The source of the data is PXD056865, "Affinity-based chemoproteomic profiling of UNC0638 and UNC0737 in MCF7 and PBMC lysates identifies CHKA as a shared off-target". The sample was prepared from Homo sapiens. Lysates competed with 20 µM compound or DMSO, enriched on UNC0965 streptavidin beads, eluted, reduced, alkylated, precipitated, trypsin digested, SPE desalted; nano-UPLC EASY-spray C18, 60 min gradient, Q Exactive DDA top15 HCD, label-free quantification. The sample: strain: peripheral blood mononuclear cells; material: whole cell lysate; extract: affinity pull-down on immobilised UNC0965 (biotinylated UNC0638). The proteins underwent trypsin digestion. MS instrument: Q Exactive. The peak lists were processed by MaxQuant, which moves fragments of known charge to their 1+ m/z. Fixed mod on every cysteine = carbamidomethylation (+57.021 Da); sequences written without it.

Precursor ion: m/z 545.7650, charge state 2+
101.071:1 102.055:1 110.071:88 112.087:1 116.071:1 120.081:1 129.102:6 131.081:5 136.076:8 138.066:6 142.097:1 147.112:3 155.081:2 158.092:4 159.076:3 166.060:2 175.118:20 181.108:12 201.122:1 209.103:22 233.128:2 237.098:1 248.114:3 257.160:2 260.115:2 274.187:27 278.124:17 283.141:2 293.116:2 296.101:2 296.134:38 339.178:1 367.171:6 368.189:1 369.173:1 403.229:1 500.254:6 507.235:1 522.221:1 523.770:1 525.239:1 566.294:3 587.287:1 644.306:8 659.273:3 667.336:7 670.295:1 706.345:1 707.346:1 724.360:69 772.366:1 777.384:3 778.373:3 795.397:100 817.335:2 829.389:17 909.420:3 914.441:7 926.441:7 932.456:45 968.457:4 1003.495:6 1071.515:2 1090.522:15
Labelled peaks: 102.055 = immonium E | 110.071 = immonium H | 112.087 = immonium R-17 | 131.081 = a2 | 136.076 = immonium Y | 158.092 = y1-17 | 159.076 = b2 | 175.118 = y1 | 181.108 = int(AH-28) | 209.103 = int(AH) | 257.160 = y2-17 | 274.187 = y2 | 278.124 = b3-18 | 296.134 = b3 | 339.178 = a4 | 367.171 = b4 | 403.229 = y3 | 507.235 = b6-18 | 525.239 = b6 | 566.294 = y4 | 667.336 = y5 | 670.295 = b7-18 | 706.345 = y6-18 | 724.360 = y6 | 777.384 = y7-18 | 778.373 = y7-17 | 795.397 = y7 | 914.441 = y8-18 | 932.456 = y8 | 1003.495 = y9 | 1090.522 = p
Sequence: SAHAGTYEVR [0.99]
Modifications: none | Elemental formula: C46H71N15O16 | Calculated mass: 1089.5203 Da | Backbone bonds with an ion: 9 of 9 | Protein: Translocon-associated protein subunit delta (SSR4, P51571) | Location: 96-105 | Organism: Homo sapiens | Neutral mass: 1089.515 Da | Residues whose order the peaks leave open: none